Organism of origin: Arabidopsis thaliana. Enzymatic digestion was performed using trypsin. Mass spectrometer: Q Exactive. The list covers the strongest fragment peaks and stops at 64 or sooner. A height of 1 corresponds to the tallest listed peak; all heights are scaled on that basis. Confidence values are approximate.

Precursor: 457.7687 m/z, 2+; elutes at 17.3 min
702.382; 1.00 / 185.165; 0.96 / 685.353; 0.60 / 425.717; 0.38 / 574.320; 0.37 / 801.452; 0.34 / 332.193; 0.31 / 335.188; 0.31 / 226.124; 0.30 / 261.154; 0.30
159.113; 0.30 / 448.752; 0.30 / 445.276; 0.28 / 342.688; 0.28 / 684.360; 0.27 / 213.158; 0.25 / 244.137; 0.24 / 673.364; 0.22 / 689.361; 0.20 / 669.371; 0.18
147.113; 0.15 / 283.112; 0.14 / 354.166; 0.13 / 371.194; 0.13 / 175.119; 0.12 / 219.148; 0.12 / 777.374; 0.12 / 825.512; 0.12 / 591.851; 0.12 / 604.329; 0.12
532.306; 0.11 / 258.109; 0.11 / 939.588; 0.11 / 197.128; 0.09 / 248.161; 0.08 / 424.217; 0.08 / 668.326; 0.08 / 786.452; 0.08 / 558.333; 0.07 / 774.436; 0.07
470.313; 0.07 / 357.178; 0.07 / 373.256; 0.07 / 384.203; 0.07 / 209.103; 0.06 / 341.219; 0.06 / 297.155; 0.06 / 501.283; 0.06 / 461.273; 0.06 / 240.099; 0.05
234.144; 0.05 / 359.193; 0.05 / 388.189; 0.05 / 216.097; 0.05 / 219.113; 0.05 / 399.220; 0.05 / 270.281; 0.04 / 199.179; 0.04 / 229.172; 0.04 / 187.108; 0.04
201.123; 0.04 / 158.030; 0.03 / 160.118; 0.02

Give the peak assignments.
- y1, 147.113
- a2, 185.165
- b2, 213.158
- int. QE-H2O, 240.099
- int. QE, 258.109
- y2, 261.154
- y3, 332.193
- b3, 341.219
- y6-H2O++, 342.688
- int. VQE, 357.178
- int. QEI, 371.194
- y4, 445.276
- y5, 574.320
- y6-H2O, 684.360
- y6-NH3, 685.353
- y6, 702.382
- y7, 801.452

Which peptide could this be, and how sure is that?
LVQEIANK
Probability: 0.99
Runners-up: none close

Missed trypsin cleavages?
Zero missed sites.

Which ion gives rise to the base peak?
m/z 702.382 is y6: the last 6 residues (QEIANK), charge 1+.